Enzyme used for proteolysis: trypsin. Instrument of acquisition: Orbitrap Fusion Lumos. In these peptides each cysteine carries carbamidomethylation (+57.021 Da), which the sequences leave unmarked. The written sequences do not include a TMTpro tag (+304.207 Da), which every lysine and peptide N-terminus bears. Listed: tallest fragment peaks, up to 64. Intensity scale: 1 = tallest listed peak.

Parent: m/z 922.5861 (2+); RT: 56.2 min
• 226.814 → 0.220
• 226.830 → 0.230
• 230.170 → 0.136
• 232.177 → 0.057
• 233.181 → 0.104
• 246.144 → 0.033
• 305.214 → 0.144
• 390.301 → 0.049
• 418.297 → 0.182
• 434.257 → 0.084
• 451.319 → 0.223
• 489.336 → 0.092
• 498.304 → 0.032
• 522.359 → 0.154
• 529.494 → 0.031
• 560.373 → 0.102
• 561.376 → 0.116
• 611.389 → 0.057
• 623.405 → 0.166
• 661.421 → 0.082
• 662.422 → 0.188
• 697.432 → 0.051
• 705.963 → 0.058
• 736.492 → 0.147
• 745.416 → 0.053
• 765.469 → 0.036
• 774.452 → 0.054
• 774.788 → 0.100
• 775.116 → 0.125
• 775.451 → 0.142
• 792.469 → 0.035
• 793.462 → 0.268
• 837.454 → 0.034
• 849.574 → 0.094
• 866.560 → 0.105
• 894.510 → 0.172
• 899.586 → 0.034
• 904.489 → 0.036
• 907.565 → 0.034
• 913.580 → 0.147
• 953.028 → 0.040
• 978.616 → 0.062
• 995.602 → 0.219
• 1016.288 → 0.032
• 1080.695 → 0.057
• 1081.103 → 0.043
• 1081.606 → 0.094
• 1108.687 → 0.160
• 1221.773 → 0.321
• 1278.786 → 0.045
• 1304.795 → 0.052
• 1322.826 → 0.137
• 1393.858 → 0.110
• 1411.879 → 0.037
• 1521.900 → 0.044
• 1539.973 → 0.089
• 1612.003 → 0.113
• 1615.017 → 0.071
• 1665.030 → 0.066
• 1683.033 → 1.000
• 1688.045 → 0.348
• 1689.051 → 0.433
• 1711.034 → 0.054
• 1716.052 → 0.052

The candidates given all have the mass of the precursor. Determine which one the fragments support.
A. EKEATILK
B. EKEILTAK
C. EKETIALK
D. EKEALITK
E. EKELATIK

Best fit: B
Count of matched b and y ions: 9 for A, 16 for B, 9 for C, 9 for D and 11 for E.

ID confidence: confident, 99%
Annotation: 305.214 -> intact tag, 434.257 -> b1, 451.319 -> y1, 522.359 -> y2, 611.389 -> b5^2, 623.405 -> y3, 697.432 -> b7^2, 705.963 -> y7^2, 736.492 -> y4, 849.574 -> y5, 866.560 -> b2, 913.580 -> parent-18^2, 978.616 -> y6, 995.602 -> b3, 1080.695 -> a4, 1108.687 -> b4, 1221.773 -> b5, 1322.826 -> b6, 1393.858 -> b7